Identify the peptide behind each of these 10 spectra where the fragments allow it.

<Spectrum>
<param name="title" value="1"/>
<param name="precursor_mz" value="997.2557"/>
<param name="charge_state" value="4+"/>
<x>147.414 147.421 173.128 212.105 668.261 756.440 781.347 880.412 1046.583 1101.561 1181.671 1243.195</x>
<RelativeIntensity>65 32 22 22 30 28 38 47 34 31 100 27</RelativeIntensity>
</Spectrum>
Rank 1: [+42.0106]-SGTEHNIVNSMQQLSVQPNVSGPTEKPTQVVTPAVNR
How sure: low
Ion assignments: 212.105 internal PN, 668.261 b6, 756.440 y7, 781.347 b7, 880.412 b8, 1101.561 y21-NH3++, 1181.671 y11

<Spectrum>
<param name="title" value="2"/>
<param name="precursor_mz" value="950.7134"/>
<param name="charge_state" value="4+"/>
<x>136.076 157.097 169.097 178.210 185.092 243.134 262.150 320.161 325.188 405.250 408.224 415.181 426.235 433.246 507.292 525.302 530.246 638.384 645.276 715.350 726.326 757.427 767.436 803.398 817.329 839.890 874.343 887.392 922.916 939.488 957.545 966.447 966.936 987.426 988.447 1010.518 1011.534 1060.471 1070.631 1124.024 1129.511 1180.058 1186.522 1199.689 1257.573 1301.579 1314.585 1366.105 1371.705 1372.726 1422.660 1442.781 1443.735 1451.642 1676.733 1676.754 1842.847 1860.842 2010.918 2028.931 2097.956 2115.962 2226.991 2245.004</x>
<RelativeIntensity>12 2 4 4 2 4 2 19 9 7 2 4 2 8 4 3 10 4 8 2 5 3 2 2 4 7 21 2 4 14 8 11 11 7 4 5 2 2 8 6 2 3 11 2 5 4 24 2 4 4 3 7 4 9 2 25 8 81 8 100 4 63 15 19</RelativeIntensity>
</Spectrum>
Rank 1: VGYLPVQTVLEGDALESPAPSPQHGAGAALGGDDMHSR
How sure: high
Ion assignments: 136.076 imm(Y), 157.097 b2, 169.097 internal PA, 185.092 internal SP, 243.134 internal LE, 262.150 y2, 320.161 b3, 325.188 internal PVQ, 405.250 a4, 415.181 internal LEGD, 426.235 internal PVQT, 433.246 b4, 525.302 internal PVQTV, 530.246 y4, 638.384 internal PVQTVL, 645.276 y5, 726.326 y15++, 757.427 b7, 817.329 y7, 874.343 y8, 957.545 b9, 966.447 y20++, 987.426 y9, 1070.631 b10, 1129.511 y11, 1186.522 y12, 1199.689 b11, 1257.573 y13, 1314.585 y14, 1371.705 b13, 1442.781 b14, 1451.642 y15, 1676.754 y17, 1842.847 y19-H2O, 1860.842 y19, 2010.918 y21-H2O, 2028.931 y21, 2097.956 y22-H2O, 2115.962 y22, 2226.991 y23-H2O, 2245.004 y23

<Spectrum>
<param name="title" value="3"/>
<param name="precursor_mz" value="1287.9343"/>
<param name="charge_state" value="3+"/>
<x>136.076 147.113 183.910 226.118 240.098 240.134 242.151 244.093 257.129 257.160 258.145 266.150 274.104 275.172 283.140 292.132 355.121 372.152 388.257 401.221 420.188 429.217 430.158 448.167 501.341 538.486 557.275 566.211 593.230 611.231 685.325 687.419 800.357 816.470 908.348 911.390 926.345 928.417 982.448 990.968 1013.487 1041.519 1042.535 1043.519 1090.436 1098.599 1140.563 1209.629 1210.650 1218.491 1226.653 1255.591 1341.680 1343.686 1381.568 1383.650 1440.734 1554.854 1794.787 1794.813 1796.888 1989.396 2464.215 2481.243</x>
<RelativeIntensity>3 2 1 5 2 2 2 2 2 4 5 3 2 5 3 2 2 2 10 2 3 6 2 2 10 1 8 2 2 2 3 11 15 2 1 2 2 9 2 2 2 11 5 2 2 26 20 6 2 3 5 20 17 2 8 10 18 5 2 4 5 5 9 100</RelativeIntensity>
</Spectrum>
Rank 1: SSSADYSTYQQYPPAYQQDQLVDQGPQEWLLQK
How sure: high
Ion assignments: 136.076 imm(Y), 147.113 y1, 226.118 internal PQ, 242.151 internal QL, 244.093 b3-H2O, 257.160 y2-H2O, 258.145 y2-NH3, 266.150 internal PPA, 274.104 internal SAD, 275.172 y2, 283.140 internal QGP, 292.132 internal YQ, 372.152 internal QQD, 388.257 y3, 420.188 internal YQQ, 429.217 internal EWL, 430.158 b5-H2O, 448.167 b5, 501.341 y4, 557.275 internal QEWL, 611.231 b6, 687.419 y5, 816.470 y6, 1090.436 b10, 1098.599 y9, 1209.629 y10-NH3, 1218.491 b11, 1226.653 y10, 1341.680 y11, 1381.568 b12, 1440.734 y12, 2464.215 y21-NH3, 2481.243 y21

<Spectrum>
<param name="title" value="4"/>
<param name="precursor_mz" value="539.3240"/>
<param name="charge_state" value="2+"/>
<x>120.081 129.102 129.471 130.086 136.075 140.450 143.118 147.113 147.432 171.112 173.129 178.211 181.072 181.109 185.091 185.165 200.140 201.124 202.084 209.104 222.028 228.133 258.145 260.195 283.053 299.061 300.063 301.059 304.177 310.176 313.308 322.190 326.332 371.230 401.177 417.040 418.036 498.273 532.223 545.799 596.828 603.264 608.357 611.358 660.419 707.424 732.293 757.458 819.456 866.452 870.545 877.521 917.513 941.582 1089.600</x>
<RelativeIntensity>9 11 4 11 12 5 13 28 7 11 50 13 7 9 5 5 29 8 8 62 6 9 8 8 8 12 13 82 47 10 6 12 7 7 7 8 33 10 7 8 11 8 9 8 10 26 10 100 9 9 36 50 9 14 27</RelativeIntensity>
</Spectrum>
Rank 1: SLGLVNPLHK
How sure: medium
Ion assignments: 129.102 y1-H2O, 130.086 y1-NH3, 147.113 y1, 173.129 a2, 201.124 b2, 258.145 b3, 371.230 b4, 608.357 y5, 707.424 y6, 877.521 y8

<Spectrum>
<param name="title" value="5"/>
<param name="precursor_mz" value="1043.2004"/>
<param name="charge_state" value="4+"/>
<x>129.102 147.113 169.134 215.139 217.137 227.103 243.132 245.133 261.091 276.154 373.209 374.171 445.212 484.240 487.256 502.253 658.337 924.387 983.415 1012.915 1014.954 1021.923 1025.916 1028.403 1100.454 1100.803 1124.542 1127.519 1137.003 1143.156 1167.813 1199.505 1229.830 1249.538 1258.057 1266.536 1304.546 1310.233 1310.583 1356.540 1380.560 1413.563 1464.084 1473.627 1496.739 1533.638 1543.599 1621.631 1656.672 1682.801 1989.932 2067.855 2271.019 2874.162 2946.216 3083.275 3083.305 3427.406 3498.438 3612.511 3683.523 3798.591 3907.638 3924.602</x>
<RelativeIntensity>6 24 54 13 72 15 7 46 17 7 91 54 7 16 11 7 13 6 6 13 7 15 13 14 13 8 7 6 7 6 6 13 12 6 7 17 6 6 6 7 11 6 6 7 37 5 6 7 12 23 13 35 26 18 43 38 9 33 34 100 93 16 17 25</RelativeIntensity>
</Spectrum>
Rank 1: LMELANAESQHADMDQDKDDDDADYYRQEVGVEPEK
How sure: high
Ion assignments: 129.102 y1-H2O, 147.113 y1, 215.139 internal EL-CO, 217.137 a2, 227.103 internal EP, 243.132 internal EL, 245.133 b2, 261.091 internal ME, 276.154 y2, 373.209 y3, 374.171 b3, 445.212 internal MELA, 484.240 y4-H2O, 487.256 b4, 502.253 y4, 658.337 y6, 1143.156 y29+++, 1266.536 b33+++, 1380.560 y23++, 1473.627 y25++, 1496.739 y12, 1533.638 y26-NH3++, 1656.672 b15, 1682.801 y14, 2271.019 y19, 2946.216 y25, 3083.275 y26, 3427.406 y29, 3498.438 y30, 3612.511 y31, 3683.523 y32, 3907.638 y34-H2O

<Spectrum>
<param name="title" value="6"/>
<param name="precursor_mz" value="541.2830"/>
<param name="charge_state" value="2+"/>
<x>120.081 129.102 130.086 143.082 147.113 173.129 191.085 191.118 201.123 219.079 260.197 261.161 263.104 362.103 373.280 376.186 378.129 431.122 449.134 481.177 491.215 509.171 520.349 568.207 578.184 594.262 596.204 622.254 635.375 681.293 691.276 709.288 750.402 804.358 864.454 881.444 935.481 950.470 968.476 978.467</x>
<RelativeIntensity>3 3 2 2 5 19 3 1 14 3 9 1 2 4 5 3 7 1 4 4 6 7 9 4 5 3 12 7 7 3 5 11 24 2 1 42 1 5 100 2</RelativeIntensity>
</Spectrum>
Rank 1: no confident match

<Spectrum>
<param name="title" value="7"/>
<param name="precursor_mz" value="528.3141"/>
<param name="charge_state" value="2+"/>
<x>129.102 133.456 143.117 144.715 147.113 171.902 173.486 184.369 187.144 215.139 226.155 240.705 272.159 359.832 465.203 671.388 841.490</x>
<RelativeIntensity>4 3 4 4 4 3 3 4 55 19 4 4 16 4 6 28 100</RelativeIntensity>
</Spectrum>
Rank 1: TLGIGNQKPK
How sure: medium
Ion assignments: 129.102 y1-H2O, 147.113 y1, 187.144 a2, 215.139 b2, 226.155 y2-H2O, 272.159 b3, 671.388 y6, 841.490 y8

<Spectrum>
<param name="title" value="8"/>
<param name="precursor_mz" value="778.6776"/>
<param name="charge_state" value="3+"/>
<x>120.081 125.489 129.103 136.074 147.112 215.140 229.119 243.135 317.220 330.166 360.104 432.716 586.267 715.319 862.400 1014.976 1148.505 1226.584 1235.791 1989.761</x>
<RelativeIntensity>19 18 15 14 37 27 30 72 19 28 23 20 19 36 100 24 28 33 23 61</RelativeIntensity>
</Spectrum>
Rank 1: none found

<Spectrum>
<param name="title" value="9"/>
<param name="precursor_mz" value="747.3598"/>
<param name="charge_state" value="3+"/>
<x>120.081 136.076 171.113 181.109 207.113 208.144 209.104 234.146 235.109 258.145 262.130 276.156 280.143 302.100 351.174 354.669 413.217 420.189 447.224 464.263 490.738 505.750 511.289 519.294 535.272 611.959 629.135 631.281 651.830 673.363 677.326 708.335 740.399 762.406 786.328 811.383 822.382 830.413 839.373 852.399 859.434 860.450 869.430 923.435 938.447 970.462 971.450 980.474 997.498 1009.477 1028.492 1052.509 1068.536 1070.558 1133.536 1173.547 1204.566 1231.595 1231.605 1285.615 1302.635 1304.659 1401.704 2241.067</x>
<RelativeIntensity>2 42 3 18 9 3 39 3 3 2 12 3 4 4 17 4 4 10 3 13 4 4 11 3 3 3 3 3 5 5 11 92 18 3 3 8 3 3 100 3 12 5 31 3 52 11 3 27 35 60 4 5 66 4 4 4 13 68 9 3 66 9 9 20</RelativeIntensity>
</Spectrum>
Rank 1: none found

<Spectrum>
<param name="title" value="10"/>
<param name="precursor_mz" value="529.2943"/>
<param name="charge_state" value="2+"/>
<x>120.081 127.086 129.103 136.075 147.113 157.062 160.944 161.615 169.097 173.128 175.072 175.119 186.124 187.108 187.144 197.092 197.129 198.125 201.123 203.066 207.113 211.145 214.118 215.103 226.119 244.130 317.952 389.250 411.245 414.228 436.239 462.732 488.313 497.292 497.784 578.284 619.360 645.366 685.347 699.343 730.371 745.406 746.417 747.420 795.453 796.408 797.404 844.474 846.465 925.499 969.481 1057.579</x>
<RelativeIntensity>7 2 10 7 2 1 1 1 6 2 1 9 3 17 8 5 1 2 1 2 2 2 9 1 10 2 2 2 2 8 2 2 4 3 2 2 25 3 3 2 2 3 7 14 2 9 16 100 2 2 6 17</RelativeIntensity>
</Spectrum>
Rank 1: VNPQMVTLR
How sure: fairly high
Ion assignments: 173.128 internal VT-CO, 175.119 y1, 186.124 a2, 197.092 b2-NH3, 198.125 internal PQ-CO, 201.123 internal VT, 214.118 b2, 226.119 internal PQ, 389.250 y3, 414.228 y7-NH3++, 619.360 y5, 747.420 y6, 844.474 y7, 1057.579 precursor

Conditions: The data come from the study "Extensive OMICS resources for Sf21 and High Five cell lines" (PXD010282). Species listed for the study: Spodoptera frugiperda and Trichoplusia ni. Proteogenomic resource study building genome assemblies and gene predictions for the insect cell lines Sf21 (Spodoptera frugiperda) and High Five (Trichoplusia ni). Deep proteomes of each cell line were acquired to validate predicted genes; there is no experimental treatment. Proteins were proteolysed with trypsin. Fragments with a clear isotope pattern were recalculated as singly charged ions.